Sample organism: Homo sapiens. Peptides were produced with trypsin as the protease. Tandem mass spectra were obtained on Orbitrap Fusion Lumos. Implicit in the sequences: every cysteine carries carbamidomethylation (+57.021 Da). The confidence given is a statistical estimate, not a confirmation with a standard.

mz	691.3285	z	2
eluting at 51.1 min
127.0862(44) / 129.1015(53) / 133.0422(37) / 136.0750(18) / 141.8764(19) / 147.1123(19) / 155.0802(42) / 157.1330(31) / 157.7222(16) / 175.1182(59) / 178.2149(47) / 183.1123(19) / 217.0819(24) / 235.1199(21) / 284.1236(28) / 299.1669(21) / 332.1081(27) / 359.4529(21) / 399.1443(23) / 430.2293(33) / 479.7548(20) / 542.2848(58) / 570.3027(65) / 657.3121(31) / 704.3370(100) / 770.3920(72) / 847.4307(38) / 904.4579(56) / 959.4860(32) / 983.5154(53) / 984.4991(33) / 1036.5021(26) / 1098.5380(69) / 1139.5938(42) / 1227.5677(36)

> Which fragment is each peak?
mz,ion
770.3920,y(6)
1098.5380,y(10)
175.1182,y(1)
542.2848,y(4)
983.5154,y(9)
127.0862,a(2)
155.0802,b(2)
1227.5677,y(11)
657.3121,y(5)
284.1236,b(3)
399.1443,b(4)

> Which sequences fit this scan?
1. GPEDGGVLDHMVR, 99%

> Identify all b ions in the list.
b2, b3 and b4.